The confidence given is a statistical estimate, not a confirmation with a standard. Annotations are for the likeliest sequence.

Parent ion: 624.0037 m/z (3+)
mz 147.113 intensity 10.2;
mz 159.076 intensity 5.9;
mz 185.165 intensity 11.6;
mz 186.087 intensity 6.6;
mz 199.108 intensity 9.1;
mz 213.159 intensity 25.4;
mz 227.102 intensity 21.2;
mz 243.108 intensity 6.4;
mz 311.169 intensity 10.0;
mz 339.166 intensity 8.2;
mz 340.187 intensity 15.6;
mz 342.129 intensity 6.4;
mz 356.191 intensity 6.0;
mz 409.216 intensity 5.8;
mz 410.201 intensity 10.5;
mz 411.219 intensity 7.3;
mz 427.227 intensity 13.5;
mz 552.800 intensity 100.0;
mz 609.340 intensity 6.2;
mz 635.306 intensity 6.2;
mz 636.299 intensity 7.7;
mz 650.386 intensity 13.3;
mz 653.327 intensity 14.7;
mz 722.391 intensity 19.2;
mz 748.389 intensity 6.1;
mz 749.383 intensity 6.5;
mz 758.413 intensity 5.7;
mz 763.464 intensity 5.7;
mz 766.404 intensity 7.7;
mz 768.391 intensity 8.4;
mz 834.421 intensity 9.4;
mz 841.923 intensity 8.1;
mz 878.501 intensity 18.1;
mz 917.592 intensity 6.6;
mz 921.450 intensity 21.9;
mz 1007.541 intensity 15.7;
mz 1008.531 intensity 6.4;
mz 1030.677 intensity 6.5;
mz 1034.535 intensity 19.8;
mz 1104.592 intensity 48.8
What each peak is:
y1 +K 147.11
y5 650.39
y6 +L 763.46
y7 +D 878.50
y8 +E 1007.54
y9 +P 1104.59
y9++ 552.80
y10++ +L 609.34
y12++ +PE 722.39
b2 +AN 186.09
b3 +G 243.11
b4 +L 356.19
b5 +A 427.23
b7 +PE 653.33
b8 +L 766.40
b4-NH3 339.17
b5-H2O 409.22
b5-NH3 410.20
b7-H2O 635.31
b7-NH3 636.30
b8-H2O 748.39
b8-NH3 749.38
int(PE-CO) 199.11
int(PE) 227.10
int(PEL) 340.19
int(PED) 342.13
Assignment: ANGLAPELPEDLYNLIK
Estimated confidence: near certain, 99%
PTMs: none; Calculated mass: 1868.9884 Da; Precursor error: +0.5 ppm; Cleavages seen: 11 of 16; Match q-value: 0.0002; Protein match: Small ribosomal subunit protein uS15 (rps13, P28189); Measured neutral mass: 1868.989 Da; Order not fixed by the main ion series: A1-N2, P6-E7, Y13-I16

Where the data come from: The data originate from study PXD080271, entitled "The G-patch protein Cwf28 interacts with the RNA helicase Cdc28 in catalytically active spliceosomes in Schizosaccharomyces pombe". Biological source: Schizosaccharomyces pombe. Sample conditions: strain: h- cwf28-TAP::KanMX4; genotype: Cwf28 C-terminally TAP-tagged; material: tandem affinity purification eluate from cells; treatment: bait: Cwf28-TAP; medium: YE + 5S, 32 °C; extract: tandem affinity purification, tryptic digest. Cleaved with trypsin. Fragmentation by HCD; spectra measured on LTQ Orbitrap Elite.